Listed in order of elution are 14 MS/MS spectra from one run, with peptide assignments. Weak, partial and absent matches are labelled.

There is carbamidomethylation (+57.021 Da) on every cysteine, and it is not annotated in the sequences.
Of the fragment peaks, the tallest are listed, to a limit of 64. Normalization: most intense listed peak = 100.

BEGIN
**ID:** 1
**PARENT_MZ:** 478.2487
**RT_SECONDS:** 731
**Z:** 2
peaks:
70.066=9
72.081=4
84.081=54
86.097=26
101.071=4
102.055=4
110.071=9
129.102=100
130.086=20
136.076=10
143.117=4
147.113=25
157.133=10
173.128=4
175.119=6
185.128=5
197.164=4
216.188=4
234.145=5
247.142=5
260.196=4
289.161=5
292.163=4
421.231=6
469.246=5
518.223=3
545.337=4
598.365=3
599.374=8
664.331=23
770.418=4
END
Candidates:
1) KYPEYQK [medium]
Identified fragments: 147.113 is y(1) | 664.331 is y(5) | 292.163 is b(2) | 129.102 is y(1)-H2O | 130.086 is y(1)-NH3 | 469.246 is precursor-H2O++ | 518.223 is internal PEYQ | 70.066 is imm. P | 84.081 is imm. K-NH3 | 101.071 is imm. Q | 102.055 is imm. E | 136.076 is imm. Y

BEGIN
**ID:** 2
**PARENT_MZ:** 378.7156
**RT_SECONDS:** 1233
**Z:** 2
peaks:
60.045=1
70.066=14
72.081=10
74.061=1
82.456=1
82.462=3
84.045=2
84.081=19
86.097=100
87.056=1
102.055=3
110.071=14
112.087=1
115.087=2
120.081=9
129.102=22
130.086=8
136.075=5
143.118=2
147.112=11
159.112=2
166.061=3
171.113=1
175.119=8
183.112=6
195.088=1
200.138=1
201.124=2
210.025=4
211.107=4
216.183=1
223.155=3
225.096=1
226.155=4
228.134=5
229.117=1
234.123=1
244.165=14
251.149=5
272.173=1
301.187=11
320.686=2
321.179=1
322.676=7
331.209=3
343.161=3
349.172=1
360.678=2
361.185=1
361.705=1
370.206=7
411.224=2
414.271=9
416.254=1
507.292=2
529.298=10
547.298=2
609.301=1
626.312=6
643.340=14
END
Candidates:
1) LNDLGPK [high]
Identified fragments: 147.112 is y(1) | 244.165 is y(2) | 301.187 is y(3) | 414.271 is y(4) | 529.298 is y(5) | 643.340 is y(6) | 228.134 is b(2) | 343.161 is b(3) | 129.102 is y(1)-H2O | 130.086 is y(1)-NH3 | 226.155 is y(2)-H2O | 626.312 is y(6)-NH3 | 211.107 is b(2)-NH3 | 200.138 is a(2) | 370.206 is precursor-NH3++ | 143.118 is internal LG-CO | 171.113 is internal LG | 201.124 is internal DL-CO | 229.117 is internal DL | 70.066 is imm. P | 84.081 is imm. K-NH3 | 86.097 is imm. L/I | 87.056 is imm. N

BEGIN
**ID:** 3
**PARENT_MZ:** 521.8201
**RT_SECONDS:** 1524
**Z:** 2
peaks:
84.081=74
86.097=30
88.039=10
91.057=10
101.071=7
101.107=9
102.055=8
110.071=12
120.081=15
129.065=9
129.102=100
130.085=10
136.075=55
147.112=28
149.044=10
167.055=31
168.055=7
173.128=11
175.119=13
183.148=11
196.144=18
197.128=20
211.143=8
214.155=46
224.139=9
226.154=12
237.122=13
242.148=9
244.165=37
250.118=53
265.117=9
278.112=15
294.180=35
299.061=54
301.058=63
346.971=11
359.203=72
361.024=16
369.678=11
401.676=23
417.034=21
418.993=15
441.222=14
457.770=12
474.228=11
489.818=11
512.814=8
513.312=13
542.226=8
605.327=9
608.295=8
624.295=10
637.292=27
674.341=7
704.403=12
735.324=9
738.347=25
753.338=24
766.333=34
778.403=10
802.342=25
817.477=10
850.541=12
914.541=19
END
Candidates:
1) KPLVIM(+15.99)TPK [high]
Identified fragments: 147.112 is y(1) | 244.165 is y(2) | 605.327 is y(5) | 704.403 is y(6) | 817.477 is y(7) | 914.541 is y(8) | 457.770 is y(8)++ | 226.154 is b(2) | 129.102 is y(1)-H2O | 130.085 is y(1)-NH3 | 850.541 is y(8)-CH4SO | 211.143 is b(4)-NH3++ | 101.107 is a(1) | 489.818 is precursor-CH4SO++ | 512.814 is precursor-H2O++ | 513.312 is precursor-NH3++ | 84.081 is imm. K-NH3 | 86.097 is imm. L/I

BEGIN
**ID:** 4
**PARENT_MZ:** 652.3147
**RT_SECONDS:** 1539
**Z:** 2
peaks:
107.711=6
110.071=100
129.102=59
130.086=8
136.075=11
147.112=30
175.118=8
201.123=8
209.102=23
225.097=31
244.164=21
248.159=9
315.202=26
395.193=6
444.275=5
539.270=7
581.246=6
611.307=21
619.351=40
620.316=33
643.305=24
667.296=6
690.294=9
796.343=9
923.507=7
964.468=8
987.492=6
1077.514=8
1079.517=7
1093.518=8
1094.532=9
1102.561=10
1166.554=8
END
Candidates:
1) HSEELAEIM(+15.99)TK [high]
Identified fragments: 147.112 is y(1) | 248.159 is y(2) | 395.193 is y(3) | 1079.517 is y(9) | 1166.554 is y(10) | 225.097 is b(2) | 667.296 is b(6) | 796.343 is b(7) | 129.102 is y(1)-H2O | 130.086 is y(1)-NH3 | 1102.561 is y(10)-CH4SO | 643.305 is precursor-H2O++ | 110.071 is imm. H

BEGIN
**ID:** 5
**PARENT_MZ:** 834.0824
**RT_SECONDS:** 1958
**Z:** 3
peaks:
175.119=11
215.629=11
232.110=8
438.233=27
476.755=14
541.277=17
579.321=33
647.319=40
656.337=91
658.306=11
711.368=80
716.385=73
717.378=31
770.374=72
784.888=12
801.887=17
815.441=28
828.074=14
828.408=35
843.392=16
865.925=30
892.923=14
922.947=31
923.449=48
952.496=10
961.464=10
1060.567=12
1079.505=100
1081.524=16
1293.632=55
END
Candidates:
1) VRVEGDNPPDKPDEHVHGIFSR [fairly high]
Identified fragments: 175.119 is y(1) | 579.321 is y(5) | 716.385 is y(6) | 815.441 is y(7) | 952.496 is y(8) | 476.755 is y(8)++ | 541.277 is y(9)++ | 1293.632 is y(11) | 647.319 is y(11)++ | 711.368 is y(12)++ | 865.925 is y(15)++ | 922.947 is y(16)++ | 656.337 is b(6) | 770.374 is b(7) | 1079.505 is b(10) | 843.392 is b(15)++ | 892.923 is b(16)++ | 961.464 is b(17)++ | 828.074 is precursor-H2O+++ | 828.408 is precursor-NH3+++ | 438.233 is internal PPDK | 923.449 is y(16)++ isotope

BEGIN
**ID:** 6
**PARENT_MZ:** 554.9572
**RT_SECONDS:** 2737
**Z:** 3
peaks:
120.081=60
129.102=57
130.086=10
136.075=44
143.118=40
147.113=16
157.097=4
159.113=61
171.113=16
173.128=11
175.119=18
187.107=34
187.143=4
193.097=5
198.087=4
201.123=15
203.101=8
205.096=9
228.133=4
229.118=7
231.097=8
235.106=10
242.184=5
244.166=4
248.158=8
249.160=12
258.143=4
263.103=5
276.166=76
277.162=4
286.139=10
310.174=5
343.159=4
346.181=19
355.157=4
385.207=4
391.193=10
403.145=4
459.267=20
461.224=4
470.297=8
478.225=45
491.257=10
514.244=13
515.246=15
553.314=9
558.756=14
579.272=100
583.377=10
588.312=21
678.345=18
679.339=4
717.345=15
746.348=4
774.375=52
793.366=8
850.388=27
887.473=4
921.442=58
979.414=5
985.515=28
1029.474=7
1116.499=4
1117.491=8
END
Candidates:
1) IKDLLTEGDVTSDTR [high]
Identified fragments: 175.119 is y(1) | 276.166 is y(2) | 391.193 is y(3) | 478.225 is y(4) | 579.272 is y(5) | 678.345 is y(6) | 793.366 is y(7) | 850.388 is y(8) | 242.184 is b(2) | 470.297 is b(4) | 583.377 is b(5) | 985.515 is b(9) | 403.145 is internal TEGD

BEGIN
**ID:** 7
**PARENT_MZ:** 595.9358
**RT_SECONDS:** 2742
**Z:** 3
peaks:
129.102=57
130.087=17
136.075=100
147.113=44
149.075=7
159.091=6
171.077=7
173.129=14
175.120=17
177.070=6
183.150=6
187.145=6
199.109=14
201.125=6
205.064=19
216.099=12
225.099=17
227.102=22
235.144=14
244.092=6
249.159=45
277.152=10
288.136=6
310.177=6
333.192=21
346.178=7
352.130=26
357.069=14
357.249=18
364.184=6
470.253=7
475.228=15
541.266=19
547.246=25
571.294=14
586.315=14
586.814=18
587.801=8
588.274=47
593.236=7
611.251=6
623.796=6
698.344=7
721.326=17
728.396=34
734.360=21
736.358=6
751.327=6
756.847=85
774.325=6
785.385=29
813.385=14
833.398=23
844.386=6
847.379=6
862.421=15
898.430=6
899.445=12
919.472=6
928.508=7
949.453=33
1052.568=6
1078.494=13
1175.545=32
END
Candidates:
1) M(+15.99)GFSTAPESQYTHWK [high]
Identified fragments: 147.113 is y(1) | 333.192 is y(2) | 470.253 is y(3) | 571.294 is y(4) | 734.360 is y(5) | 862.421 is y(6) | 949.453 is y(7) | 475.228 is y(7)++ | 1078.494 is y(8) | 1175.545 is y(9) | 588.274 is y(9)++ | 623.796 is y(10)++ | 205.064 is b(2) | 352.130 is b(3) | 611.251 is b(6) | 129.102 is y(1)-H2O | 130.087 is y(1)-NH3 | 288.136 is b(3)-CH4SO | 547.246 is b(6)-CH4SO | 593.236 is b(6)-H2O | 177.070 is a(2) | 199.109 is internal PE-CO | 216.099 is internal SQ | 227.102 is internal PE | 136.075 is imm. Y | 159.091 is imm. W

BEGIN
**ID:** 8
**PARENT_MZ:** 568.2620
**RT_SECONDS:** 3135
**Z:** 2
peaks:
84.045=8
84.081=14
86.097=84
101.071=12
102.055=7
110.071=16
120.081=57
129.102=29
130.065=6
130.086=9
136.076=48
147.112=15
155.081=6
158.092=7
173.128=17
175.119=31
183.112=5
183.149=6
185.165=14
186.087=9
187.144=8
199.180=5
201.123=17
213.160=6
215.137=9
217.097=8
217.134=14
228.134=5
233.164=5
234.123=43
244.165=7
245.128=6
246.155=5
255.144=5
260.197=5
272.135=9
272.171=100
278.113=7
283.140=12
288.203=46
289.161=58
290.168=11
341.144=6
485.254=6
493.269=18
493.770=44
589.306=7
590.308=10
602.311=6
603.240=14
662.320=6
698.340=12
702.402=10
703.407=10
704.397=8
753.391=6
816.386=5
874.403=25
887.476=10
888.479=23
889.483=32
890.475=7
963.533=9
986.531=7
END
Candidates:
1) NFPDQFDPR [high]
Identified fragments: 175.119 is y(1) | 272.171 is y(2) | 662.320 is y(5) | 874.403 is y(7) | 158.092 is y(1)-NH3 | 255.144 is y(2)-NH3 | 234.123 is a(2) | 341.144 is internal PDQ | 603.240 is internal PDQFD | 84.045 is imm. Q-NH3 | 101.071 is imm. Q | 120.081 is imm. F

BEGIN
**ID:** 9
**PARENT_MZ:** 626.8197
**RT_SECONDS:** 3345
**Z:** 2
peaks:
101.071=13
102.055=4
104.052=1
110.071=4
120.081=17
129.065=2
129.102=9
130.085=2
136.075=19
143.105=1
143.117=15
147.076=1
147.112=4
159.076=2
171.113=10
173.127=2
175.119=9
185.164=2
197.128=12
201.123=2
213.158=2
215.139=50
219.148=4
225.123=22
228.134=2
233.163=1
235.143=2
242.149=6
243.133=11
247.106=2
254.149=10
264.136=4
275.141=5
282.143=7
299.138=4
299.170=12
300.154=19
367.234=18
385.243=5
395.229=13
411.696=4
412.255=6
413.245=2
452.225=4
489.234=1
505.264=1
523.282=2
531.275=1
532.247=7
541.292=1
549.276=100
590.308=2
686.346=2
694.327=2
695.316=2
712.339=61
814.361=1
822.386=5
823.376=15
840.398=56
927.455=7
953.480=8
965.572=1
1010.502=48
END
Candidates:
1) ELGLQYPGGYR [high]
Identified fragments: 175.119 is y(1) | 452.225 is y(4) | 549.276 is y(5) | 275.141 is y(5)++ | 712.339 is y(6) | 840.398 is y(7) | 953.480 is y(8) | 1010.502 is y(9) | 243.133 is b(2) | 300.154 is b(3) | 541.292 is b(5) | 532.247 is y(5)-NH3 | 695.316 is y(6)-NH3 | 823.376 is y(7)-NH3 | 225.123 is b(2)-H2O | 282.143 is b(3)-H2O | 395.229 is b(4)-H2O | 523.282 is b(5)-H2O | 686.346 is b(6)-H2O | 102.055 is a(1) | 215.139 is a(2) | 143.117 is internal LG-CO | 171.113 is internal LG | 242.149 is internal LQ | 299.170 is internal GLQ | 412.255 is internal LGLQ | 101.071 is imm. Q | 136.075 is imm. Y

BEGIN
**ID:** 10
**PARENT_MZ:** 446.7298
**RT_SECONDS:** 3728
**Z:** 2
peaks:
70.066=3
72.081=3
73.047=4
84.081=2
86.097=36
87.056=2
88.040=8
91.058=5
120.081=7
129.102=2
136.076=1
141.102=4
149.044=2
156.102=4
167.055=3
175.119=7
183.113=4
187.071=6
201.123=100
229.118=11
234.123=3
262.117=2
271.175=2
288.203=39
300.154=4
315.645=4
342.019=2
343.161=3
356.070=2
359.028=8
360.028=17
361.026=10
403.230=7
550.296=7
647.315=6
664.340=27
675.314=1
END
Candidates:
1) DINFDLR [high]
Identified fragments: 175.119 is y(1) | 288.203 is y(2) | 403.230 is y(3) | 550.296 is y(4) | 664.340 is y(5) | 229.118 is b(2) | 343.161 is b(3) | 271.175 is y(2)-NH3 | 647.315 is y(5)-NH3 | 88.040 is a(1) | 201.123 is a(2) | 234.123 is internal NF-CO | 262.117 is internal NF | 86.097 is imm. L/I | 87.056 is imm. N | 120.081 is imm. F

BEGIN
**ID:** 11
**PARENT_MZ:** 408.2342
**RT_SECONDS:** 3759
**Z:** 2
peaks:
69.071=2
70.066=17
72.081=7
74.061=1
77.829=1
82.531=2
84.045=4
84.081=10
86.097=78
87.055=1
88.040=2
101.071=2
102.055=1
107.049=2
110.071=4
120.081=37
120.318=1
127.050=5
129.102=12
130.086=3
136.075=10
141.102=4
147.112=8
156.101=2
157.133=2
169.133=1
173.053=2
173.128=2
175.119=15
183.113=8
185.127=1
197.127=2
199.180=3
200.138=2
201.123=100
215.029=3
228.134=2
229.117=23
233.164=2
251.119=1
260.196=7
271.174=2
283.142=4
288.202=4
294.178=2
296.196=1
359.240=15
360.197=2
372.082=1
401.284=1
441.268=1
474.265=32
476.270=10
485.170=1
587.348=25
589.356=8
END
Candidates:
1) DLIDAIR [fairly high]
Identified fragments: 175.119 is y(1) | 288.202 is y(2) | 359.240 is y(3) | 474.265 is y(4) | 587.348 is y(5) | 294.178 is y(5)++ | 229.117 is b(2) | 271.174 is y(2)-NH3 | 88.040 is a(1) | 201.123 is a(2) | 157.133 is internal AI-CO | 185.127 is internal AI | 86.097 is imm. L/I

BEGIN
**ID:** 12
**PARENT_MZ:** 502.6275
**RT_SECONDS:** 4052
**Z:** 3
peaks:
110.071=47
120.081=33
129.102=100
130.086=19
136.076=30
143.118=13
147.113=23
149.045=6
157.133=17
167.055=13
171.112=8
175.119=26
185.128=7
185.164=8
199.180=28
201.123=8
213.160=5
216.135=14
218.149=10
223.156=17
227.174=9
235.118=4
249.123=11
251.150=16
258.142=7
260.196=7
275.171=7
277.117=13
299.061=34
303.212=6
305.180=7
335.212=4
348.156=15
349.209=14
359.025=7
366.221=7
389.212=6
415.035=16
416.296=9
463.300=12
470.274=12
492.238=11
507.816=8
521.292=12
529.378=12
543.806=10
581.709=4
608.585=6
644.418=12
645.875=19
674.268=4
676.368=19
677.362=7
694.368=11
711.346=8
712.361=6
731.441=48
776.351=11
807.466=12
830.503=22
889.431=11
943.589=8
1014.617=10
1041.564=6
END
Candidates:
1) SKFEALVSDLIKR [high]
Identified fragments: 175.119 is y(1) | 303.212 is y(2) | 416.296 is y(3) | 529.378 is y(4) | 644.418 is y(5) | 731.441 is y(6) | 366.221 is y(6)++ | 830.503 is y(7) | 943.589 is y(8) | 1014.617 is y(9) | 507.816 is y(9)++ | 645.875 is y(11)++ | 216.135 is b(2) | 492.238 is b(4) | 676.368 is b(6) | 463.300 is y(8)-H2O++ | 335.212 is a(3) | 348.156 is internal FEA | 120.081 is imm. F

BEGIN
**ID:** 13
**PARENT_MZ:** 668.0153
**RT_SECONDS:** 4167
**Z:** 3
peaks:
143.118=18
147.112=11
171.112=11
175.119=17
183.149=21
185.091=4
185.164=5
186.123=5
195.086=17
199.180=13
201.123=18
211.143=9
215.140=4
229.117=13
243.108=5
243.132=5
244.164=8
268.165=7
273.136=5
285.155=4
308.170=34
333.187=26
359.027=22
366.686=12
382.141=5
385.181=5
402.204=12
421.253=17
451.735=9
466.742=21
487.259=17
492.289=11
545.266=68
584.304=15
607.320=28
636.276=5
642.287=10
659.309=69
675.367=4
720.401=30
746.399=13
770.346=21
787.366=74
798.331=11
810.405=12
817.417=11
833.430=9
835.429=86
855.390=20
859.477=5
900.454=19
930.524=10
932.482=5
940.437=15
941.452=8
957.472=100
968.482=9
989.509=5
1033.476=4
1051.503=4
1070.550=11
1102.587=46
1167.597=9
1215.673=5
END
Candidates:
1) GHLIADIDPLGIQNPDSAR [high]
Identified fragments: 175.119 is y(1) | 333.187 is y(3) | 545.266 is y(5) | 273.136 is y(5)++ | 659.309 is y(6) | 787.366 is y(7) | 900.454 is y(8) | 957.472 is y(9) | 1070.550 is y(10) | 1167.597 is y(11) | 584.304 is y(11)++ | 195.086 is b(2) | 308.170 is b(3) | 421.253 is b(4) | 492.289 is b(5) | 607.320 is b(6) | 720.401 is b(7) | 835.429 is b(8) | 932.482 is b(9) | 466.742 is b(9)++ | 1102.587 is b(11) | 1215.673 is b(12) | 642.287 is y(6)-NH3 | 770.346 is y(7)-NH3 | 385.181 is y(7)-H2O++ | 940.437 is y(9)-NH3 | 817.417 is b(8)-H2O | 143.118 is internal LG-CO | 171.112 is internal LG | 183.149 is internal PL-CO | 201.123 is internal DI-CO | 211.143 is internal PL | 229.117 is internal DI | 243.108 is internal QN | 268.165 is internal PLG

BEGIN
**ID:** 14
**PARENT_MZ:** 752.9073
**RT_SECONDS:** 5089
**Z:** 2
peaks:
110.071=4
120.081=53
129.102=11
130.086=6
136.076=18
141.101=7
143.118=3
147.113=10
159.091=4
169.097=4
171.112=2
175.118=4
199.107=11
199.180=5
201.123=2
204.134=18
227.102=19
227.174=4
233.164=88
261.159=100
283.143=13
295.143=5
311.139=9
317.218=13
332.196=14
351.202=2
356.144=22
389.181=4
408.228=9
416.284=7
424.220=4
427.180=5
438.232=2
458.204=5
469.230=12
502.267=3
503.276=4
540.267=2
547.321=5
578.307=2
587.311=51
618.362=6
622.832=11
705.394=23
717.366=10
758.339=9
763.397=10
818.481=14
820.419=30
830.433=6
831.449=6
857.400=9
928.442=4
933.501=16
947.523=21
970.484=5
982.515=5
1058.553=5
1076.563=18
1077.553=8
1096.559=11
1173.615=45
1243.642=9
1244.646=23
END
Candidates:
1) IFAPEEISAMVLGK [high]
Identified fragments: 147.113 is y(1) | 204.134 is y(2) | 317.218 is y(3) | 416.284 is y(4) | 547.321 is y(5) | 618.362 is y(6) | 705.394 is y(7) | 818.481 is y(8) | 947.523 is y(9) | 1076.563 is y(10) | 1173.615 is y(11) | 587.311 is y(11)++ | 1244.646 is y(12) | 622.832 is y(12)++ | 261.159 is b(2) | 332.196 is b(3) | 129.102 is y(1)-H2O | 130.086 is y(1)-NH3 | 1058.553 is y(10)-H2O | 578.307 is y(11)-H2O++ | 233.164 is a(2) | 141.101 is internal AP-CO | 143.118 is internal LG-CO | 169.097 is internal AP | 171.112 is internal LG | 199.107 is internal PE-CO | 201.123 is internal IS | 227.102 is internal PE | 356.144 is internal PEE | 389.181 is internal SAMV | 427.180 is internal APEE | 469.230 is internal PEEI | 120.081 is imm. F
Probable co-eluting peptide: LFFYLGPYQEVK [z=2] - 408.228 is b(3) | 763.397 is y(6) | 820.419 is y(7) | 933.501 is y(8) | 1096.559 is y(9)

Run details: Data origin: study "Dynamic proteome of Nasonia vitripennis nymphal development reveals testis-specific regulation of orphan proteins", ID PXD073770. organism=Nasonia vitripennis. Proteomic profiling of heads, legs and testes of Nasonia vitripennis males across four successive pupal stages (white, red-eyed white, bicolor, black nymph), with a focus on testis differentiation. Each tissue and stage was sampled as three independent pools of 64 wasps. Digestion protease: trypsin. The experiment used Q Exactive HF as its mass spectrometer.